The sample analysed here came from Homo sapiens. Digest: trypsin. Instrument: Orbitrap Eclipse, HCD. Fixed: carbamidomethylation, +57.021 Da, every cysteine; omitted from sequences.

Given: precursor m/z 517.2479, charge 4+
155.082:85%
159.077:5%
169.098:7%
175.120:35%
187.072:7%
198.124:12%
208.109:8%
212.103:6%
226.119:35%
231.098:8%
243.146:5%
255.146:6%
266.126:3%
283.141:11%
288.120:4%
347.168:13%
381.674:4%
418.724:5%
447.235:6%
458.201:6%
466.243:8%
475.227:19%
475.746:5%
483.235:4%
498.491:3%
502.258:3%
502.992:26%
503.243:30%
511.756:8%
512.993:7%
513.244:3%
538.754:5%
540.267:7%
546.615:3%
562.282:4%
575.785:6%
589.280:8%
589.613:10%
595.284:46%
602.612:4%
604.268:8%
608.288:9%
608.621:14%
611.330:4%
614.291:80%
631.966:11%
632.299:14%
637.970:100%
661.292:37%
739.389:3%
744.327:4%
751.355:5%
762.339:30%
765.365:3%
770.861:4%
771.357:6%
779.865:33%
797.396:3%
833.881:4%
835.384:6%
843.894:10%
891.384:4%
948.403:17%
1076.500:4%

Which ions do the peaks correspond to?
175.120 (y1 +R); 347.168 (y3 +GD); 475.227 (y4 +Q); 604.268 (y5 +E); 661.292 (y6 +G); 762.339 (y7 +T); 381.674 (y7^2+); 891.384 (y8 +E); 948.403 (y9 +G); 1076.500 (y10 +K); 538.754 (y10^2+); 751.355 (y14^2+); 779.865 (y15^2+ +G); 843.894 (y16^2+ +Q); 595.284 (y17^3+ +P); 614.291 (y18^3+ +G); 637.970 (y19^3+ +A); 502.992 (y20^4+ +P); 155.082 (b2 +GP); 226.119 (b3 +A); 283.141 (b4 +G); 458.201 (y4-NH3); 744.327 (y7-H2O); 770.861 (y15-H2O^2+); 771.357 (y15-NH3^2+); 835.384 (y16-NH3^2+); 208.109 (b3-H2O); 198.124 (a3); 255.146 (a4); 512.993 (parent-NH3^4+); 159.077 (internal-TG); 169.098 (internal-PA); 187.072 (internal-GE); 231.098 (internal-ET); 288.120 (internal-GET); 611.330 (internal-PRGDKG); 503.243 (y20^4+ 13C); 513.244 (parent-NH3^4+ 13C)

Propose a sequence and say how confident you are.
GPAGPQGPRGDKGETGEQGDR
Conf.: 0.99